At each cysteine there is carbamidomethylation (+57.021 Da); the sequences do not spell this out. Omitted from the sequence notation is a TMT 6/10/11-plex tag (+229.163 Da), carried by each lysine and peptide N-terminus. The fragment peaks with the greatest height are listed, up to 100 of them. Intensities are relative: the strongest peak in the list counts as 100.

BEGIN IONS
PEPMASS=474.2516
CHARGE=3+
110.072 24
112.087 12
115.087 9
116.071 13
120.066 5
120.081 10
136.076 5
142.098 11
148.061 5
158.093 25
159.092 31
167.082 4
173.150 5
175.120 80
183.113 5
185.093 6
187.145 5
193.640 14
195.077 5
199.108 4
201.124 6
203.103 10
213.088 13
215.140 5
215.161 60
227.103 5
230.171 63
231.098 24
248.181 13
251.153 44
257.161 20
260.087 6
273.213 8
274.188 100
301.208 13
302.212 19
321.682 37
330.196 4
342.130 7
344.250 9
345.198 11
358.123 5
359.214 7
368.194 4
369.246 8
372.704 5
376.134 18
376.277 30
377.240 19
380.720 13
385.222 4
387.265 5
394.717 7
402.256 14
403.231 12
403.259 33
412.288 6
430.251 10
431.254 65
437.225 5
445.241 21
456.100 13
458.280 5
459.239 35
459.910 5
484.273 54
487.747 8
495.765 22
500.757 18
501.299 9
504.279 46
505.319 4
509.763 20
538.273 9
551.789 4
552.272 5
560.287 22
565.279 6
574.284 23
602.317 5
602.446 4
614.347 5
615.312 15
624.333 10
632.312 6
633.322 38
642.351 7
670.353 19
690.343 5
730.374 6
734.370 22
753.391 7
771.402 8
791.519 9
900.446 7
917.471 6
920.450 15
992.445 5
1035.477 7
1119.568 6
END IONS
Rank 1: RN(+0.98)WTETEVR
Certainty: very high
Calculated mass: 1419.7309 Da
Matched intensity: 51%
Protein: Dipeptidase 1 (Dpep1, P31428)
Species: Mus musculus
Neutral mass: 1419.733 Da
Stretches of unproven order: none
Peaks accounted for:
* 112.087 = imm R-NH3
* 158.093 = y(1)-NH3
* 159.092 = imm W
* 175.120 = y(1)
* 193.640 = b(1)++
* 203.103 = int. TE-CO
* 213.088 = int. TE-H2O
* 230.171 = whole tag
* 231.098 = int. TE
* 251.153 = b(2)++
* 257.161 = y(2)-NH3
* 274.188 = y(2)
* 385.222 = y(3)-H2O
* 394.717 = b(4)++
* 403.231 = y(3)
* 459.239 = b(5)++
* 484.273 = b(2)-NH3
* 500.757 = b(6)-H2O++
* 501.299 = b(2)
* 504.279 = y(4)
* 509.763 = b(6)++
* 565.279 = b(7)-H2O++
* 574.284 = b(7)++
* 615.312 = y(5)-H2O
* 633.322 = y(5)
* 670.353 = b(3)-NH3
* 734.370 = y(6)
* 771.402 = b(4)-NH3
* 900.446 = b(5)-NH3
* 917.471 = b(5)
* 920.450 = y(7)
* 1035.477 = y(8)

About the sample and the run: The specimen is from Mus musculus. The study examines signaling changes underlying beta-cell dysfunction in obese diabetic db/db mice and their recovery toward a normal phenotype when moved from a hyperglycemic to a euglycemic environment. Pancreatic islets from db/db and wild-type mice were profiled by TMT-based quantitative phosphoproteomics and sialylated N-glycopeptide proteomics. Experimental condition: strain: C57BL/6J; material: pancreatic islets.